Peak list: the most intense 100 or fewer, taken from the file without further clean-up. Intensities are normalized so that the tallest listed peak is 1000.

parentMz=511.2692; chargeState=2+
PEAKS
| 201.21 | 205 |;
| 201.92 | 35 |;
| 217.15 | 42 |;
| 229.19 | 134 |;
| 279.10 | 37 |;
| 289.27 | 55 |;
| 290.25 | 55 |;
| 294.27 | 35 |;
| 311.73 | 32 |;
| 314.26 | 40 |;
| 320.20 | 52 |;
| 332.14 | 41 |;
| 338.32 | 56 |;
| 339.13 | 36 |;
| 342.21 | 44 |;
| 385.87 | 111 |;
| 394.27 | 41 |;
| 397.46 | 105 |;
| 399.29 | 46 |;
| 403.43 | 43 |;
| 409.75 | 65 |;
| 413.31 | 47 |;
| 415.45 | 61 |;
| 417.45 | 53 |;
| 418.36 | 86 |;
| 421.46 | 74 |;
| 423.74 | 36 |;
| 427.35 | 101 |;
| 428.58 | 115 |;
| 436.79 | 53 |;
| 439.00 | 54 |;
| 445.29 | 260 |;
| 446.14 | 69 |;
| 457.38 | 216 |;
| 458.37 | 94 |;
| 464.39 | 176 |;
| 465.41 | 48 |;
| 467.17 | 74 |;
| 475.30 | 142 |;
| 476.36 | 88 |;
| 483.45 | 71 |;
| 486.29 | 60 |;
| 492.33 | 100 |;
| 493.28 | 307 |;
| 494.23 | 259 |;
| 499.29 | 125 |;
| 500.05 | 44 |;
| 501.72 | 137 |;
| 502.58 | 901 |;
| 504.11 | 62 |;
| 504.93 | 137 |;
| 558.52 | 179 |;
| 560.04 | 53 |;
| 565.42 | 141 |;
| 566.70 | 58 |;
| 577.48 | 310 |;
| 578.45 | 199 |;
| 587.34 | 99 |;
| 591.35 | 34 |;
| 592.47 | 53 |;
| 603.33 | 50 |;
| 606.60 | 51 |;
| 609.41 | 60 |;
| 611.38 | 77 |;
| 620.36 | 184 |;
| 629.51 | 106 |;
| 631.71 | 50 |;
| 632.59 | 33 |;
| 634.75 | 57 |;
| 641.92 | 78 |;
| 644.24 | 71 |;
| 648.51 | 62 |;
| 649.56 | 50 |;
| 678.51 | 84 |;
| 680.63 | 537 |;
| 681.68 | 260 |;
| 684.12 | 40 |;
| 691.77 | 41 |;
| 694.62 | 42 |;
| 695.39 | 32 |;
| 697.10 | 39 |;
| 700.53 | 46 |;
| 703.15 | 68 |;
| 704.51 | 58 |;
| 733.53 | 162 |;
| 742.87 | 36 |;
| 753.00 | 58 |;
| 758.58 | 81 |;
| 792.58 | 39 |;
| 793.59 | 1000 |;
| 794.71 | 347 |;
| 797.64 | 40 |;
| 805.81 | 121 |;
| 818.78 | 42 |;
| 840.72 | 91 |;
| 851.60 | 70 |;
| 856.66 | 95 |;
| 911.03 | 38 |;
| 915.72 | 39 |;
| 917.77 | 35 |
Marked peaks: y2 289.27, y4 565.42, y5 680.63, y6 793.59, y6^2 397.46, b2 229.19, b4 457.38, b5 620.36, b6 733.53, a2 201.21, a3 314.26, precursor-H2O^2 502.58, y5 iso1 681.68, y6 iso1 794.71
Match: DILDYLNR (prob. 0.98)
Elemental formula: C45H72N12O15 | Monoisotopic mass: 1020.5240 Da | Explained intensity: 39% | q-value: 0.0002 | Observed mass: 1020.524 Da | Order taken from the database: D1-I2, N7-R8

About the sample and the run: This one is from Selaginella moellendorffii. Sample conditions: run type: fraction series; material: green tissue; extract: native protein extract, size exclusion chromatography; fraction: SEC fraction 03. The proteins had been digested by trypsin. Which instrument? Orbitrap Fusion Lumos. Fragment tolerance: 0.5 m/z.